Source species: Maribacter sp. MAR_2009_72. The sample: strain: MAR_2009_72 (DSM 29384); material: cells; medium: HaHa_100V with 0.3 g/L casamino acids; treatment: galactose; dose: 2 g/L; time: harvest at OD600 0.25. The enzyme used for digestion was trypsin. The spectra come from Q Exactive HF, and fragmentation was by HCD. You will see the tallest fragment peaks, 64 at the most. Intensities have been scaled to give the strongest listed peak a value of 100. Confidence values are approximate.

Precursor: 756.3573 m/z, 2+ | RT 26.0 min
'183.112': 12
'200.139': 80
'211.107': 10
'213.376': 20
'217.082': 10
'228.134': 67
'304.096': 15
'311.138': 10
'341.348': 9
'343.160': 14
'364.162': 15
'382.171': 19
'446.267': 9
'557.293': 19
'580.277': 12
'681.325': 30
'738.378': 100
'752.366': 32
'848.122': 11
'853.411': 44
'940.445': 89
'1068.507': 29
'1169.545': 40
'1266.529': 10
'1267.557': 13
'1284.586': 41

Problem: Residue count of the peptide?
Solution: Number of residues: 13.

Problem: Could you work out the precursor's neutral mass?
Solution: 1510.700 Da = 2 × (m/z − 1.00728).

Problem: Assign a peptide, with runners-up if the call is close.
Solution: NLDTQSTATNQYR [99%]

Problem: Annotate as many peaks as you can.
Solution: 200.139 (a2); 211.107 (b2-NH3); 217.082 (int(DT)); 228.134 (b2); 343.160 (b3); 580.277 (y4); 681.325 (y5); 752.366 (y6); 853.411 (y7); 940.445 (y8); 1068.507 (y9); 1169.545 (y10); 1267.557 (y11-NH3); 1284.586 (y11)

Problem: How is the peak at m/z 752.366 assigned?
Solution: For m/z 752.366, the assignment is y6: the last 6 residues (ATNQYR), charge 1+.

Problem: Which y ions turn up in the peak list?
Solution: y4, y5, y6, y7, y8, y9, y10 and y11.

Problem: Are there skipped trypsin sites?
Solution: Missed cleavages: none.

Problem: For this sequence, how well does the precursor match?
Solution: Calculated m/z: 756.3579; error: -0.8 ppm.